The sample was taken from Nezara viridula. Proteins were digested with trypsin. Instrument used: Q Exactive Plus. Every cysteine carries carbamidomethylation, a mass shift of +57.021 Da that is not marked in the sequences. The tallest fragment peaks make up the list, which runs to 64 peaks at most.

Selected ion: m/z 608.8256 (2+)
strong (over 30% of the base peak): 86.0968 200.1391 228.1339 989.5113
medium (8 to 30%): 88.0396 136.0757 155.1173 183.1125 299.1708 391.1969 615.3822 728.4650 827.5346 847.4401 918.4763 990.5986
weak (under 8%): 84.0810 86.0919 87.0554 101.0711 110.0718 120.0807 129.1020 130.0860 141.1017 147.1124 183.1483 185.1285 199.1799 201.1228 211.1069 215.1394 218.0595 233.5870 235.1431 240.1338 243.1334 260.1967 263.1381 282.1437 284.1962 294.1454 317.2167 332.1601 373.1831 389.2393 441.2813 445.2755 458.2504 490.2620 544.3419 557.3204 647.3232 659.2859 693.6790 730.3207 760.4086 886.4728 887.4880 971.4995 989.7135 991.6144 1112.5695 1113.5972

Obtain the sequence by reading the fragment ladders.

The uncharged mass of the precursor at m/z 608.8256 (2+) is 1215.637 Da.

y ions, from the C-terminus, starting at water plus a proton (19.018):
y1 147.1124: +128.0946 = K
y2 260.1967: +113.0843 = L/I
y3 389.2393: +129.0426 = E
y5 647.3232: +258.0839 = tentatively E + E
y6 760.4086: +113.0854 = L/I
y7 847.4401: +87.0315 = S
y8 918.4763: +71.0362 = A
y9 989.5113: +71.0350 = A
MH+ minus the last y ion: 227.13 = perhaps A + R, or L/I + N, or Q + V (order unknown)

b series read N-terminus first; origin at a proton (1.007):
b2 228.1339: +227.1266 = perhaps A + R, or L/I + N, or Q + V (order unknown)
b3 299.1708: +71.0369 = A

These steps get as far as <gap 227.1266>AASL<gap 258.0839>ELK, leaving the gaps open. Each L may be isoleucine.

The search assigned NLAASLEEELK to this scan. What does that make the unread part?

The gap of 227.1266 is NL, calculated 227.127.
The gap of 258.0839 is EE, calculated 258.085.
Its calculated mass is 1215.635 Da, and the precursor gives 1215.637.

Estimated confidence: 0.99
Peak assignments: {"147.1124": "y(1)", "260.1967": "y(2)", "389.2393": "y(3)", "647.3232": "y(5)", "760.4086": "y(6)", "847.4401": "y(7)", "918.4763": "y(8)", "989.5113": "y(9)", "228.1339": "b(2)", "299.1708": "b(3)", "129.1020": "y(1)-H2O", "130.0860": "y(1)-NH3", "971.4995": "y(9)-H2O", "211.1069": "b(2)-NH3", "282.1437": "b(3)-NH3", "87.0554": "a(1)", "200.1391": "a(2)", "183.1125": "internal SL-H2O", "185.1285": "internal LA", "201.1228": "internal SL", "215.1394": "internal LE-CO", "243.1334": "internal LE", "84.0810": "immonium K-NH3", "86.0968": "immonium L/I"}
Probable second peptide in the scan: NLYVIAVQGIK, charge 2, m/z 609.37; its peaks: y(3) 317.2167, b(3) 391.1969, y(4) 445.2755, b(4) 490.2620, y(5) 544.3419, y(6) 615.3822, y(7) 728.4650, y(8) 827.5346, y(9) 990.5986